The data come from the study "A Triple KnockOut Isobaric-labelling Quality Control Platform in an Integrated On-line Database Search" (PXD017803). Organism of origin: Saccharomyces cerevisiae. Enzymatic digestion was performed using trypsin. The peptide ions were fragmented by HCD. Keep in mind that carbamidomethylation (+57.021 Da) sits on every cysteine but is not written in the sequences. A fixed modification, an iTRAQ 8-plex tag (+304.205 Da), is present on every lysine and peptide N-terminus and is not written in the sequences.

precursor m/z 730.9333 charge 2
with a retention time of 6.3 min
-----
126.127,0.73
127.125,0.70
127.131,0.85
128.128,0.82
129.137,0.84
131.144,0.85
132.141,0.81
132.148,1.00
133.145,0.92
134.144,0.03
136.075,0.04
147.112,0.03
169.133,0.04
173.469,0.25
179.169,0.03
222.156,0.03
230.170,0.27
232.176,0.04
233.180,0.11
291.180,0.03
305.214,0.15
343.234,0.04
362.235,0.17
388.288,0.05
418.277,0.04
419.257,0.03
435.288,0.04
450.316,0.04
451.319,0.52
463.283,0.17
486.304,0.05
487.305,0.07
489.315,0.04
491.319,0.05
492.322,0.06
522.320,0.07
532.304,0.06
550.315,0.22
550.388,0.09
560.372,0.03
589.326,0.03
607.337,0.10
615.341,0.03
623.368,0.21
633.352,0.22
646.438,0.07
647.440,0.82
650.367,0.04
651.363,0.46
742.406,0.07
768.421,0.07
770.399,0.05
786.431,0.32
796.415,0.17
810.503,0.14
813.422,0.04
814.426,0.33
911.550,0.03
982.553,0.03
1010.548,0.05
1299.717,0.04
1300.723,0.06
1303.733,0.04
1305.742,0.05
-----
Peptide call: GTSTYPVK
ID confidence: secure, 99%
Modified residues: only the fixed ones; Elemental formula: C52[13C]14H109N15[15N]2O19; Precursor mass error: +1.7 ppm; Matched intensity: 31%; Bond coverage: 7 of 7; Protein: Adenosine kinase (ADO1, P47143); Residues: 271-278; Organism: Saccharomyces cerevisiae; Neutral mass: 1459.852 Da; Order not fixed by the main ion series: none
Fragment annotation:
451.319,y1
550.388,y2
647.440,y3
810.503,y4
911.550,y5
362.235,b1
463.283,b2
550.315,b3
651.363,b4
814.426,b5
1010.548,b7
532.304,b3-H2O
633.352,b4-H2O
796.415,b5-H2O
435.288,a2
522.320,a3
623.368,a4
786.431,a5
982.553,a7
136.075,Y immonium
305.214,cleaved tag